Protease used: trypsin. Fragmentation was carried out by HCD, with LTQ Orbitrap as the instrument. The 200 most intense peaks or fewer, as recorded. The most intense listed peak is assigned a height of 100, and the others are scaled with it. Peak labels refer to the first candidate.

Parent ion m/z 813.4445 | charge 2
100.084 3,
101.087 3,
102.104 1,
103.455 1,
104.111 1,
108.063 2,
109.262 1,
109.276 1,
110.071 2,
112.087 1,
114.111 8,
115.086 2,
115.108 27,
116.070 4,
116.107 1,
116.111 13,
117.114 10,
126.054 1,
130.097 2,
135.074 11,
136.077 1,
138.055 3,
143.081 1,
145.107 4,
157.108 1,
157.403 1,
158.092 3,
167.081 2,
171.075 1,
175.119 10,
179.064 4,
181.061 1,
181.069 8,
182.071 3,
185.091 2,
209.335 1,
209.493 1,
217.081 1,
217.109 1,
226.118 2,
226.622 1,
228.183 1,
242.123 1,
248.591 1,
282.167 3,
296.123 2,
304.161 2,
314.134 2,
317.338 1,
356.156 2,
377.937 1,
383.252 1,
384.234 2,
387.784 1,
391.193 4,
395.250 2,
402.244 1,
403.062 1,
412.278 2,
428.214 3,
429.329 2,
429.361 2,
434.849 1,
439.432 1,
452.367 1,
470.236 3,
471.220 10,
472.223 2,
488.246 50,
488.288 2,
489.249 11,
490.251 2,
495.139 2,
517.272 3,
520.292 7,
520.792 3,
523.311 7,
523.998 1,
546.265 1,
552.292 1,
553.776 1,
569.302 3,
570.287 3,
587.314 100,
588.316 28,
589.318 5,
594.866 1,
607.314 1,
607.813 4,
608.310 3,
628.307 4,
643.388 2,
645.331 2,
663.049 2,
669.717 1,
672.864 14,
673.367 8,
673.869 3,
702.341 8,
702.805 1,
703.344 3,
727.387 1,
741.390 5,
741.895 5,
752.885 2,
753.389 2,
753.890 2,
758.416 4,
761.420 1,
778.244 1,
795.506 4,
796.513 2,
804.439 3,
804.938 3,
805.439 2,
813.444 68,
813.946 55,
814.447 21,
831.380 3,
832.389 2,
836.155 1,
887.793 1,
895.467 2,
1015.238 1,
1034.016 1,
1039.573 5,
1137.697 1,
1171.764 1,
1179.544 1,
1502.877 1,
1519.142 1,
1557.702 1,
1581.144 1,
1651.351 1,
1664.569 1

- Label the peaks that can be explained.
  y1 at 175.12, y2 at 304.16, y3 at 391.19, y4 at 488.25, y5 at 587.31, y6 at 702.34, y7 at 831.38, y8++ at 552.29, y10++ at 672.86, b1 at 282.17, b2 at 395.25, b3 at 523.31, b4 at 795.51, b6 at 1039.57, b6++ at 520.29, y1-H2O at 157.11, y1-NH3 at 158.09, y4-H2O at 470.24, y4-NH3 at 471.22, y5-H2O at 569.30, y5-NH3 at 570.29, y9-H2O++ at 607.31, y9-NH3++ at 607.81, prec-H2O++ at 804.44, prec-NH3++ at 804.94, prec++ at 813.44, internal PS-H2O at 167.08, internal PS at 185.09, internal SE at 217.08, internal PSE-H2O at 296.12, internal PSE at 314.13, internal K[+144.1021]E-H2O at 384.23, internal K[+144.1021]E at 402.24, internal K[+144.1021]ED at 517.27, internal IQK[+144.1021]E at 643.39, internal QK[+144.1021]ED at 645.33, immonium H at 110.07, immonium R-NH3 at 112.09, reporter at 114.11, reporter at 115.11, reporter at 116.11, reporter at 116.11, reporter at 117.11, y4-NH3 13C at 472.22, y4 13C at 489.25, y4 13C2 at 490.25, b6++ 13C at 520.79, y5 13C at 588.32, y5 13C2 at 589.32, y9-NH3++ 13C at 608.31, y10++ 13C at 673.37, y10++ 13C2 at 673.87, y6 13C at 703.34, b4 13C at 796.51, prec-NH3++ 13C at 805.44, prec++ 13C at 813.95, prec++ 13C2 at 814.45, y7 13C at 832.39

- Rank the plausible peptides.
  #1 [+144.1021]-HIQK[+144.1021]EDVPSER (confidence 0.99)

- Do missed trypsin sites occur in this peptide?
  Missed cleavages: 1; C-terminal to K4.